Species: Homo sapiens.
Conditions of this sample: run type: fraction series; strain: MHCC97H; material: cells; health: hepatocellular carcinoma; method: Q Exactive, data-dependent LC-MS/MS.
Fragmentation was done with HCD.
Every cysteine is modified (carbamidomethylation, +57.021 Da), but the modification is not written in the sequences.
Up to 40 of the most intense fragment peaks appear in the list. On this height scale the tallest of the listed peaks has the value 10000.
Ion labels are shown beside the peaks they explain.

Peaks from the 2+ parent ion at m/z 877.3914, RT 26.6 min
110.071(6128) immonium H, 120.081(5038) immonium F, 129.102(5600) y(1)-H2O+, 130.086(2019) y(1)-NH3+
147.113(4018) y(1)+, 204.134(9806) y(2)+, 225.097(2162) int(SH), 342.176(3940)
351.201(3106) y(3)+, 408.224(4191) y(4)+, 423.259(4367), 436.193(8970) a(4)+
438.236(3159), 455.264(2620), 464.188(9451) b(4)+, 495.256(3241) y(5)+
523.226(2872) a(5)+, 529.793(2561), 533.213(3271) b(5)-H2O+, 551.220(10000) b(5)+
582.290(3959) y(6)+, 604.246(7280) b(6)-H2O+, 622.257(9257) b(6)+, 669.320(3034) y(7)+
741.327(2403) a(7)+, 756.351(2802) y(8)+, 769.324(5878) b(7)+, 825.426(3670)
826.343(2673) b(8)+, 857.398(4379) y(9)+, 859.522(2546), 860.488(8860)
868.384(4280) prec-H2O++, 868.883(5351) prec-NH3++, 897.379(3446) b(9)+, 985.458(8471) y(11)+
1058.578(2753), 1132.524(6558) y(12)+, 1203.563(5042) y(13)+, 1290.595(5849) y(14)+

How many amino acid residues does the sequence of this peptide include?
Peptide length = 18 residues.

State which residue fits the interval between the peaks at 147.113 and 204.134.
Measured gap 57.021 versus residue mass 57.021: a match to glycine (G).

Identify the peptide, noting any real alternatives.
[Gln->pyro-Glu]-QQSHSAFGATSSSSGFGK - high